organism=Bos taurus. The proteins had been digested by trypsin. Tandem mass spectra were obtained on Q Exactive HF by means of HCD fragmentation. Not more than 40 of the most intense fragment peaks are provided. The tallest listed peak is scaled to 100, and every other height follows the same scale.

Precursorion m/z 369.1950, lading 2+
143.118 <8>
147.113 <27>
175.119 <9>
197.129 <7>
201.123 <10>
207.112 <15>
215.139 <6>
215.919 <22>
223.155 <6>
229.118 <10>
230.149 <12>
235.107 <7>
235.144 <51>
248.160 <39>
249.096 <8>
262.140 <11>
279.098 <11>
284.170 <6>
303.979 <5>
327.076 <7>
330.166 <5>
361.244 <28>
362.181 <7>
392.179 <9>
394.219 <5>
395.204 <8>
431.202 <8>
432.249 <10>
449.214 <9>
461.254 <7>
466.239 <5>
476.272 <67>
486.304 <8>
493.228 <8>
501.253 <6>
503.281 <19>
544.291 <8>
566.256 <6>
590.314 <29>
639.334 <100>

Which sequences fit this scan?
FSAGLDK
Posterior probability: 0.98

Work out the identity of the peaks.
y1	147.11
a2	207.11
b2	235.11
y2	262.14
y4	432.25
y5	503.28
y6	590.31

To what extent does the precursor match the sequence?
theoretical_mz=369.1951; error=-0.1 ppm.

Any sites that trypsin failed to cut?
There are none.

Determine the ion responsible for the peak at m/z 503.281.
Assignment for m/z 503.281: y5, i.e. the last 5 residues (AGLDK), charge 1+.

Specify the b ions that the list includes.
b2.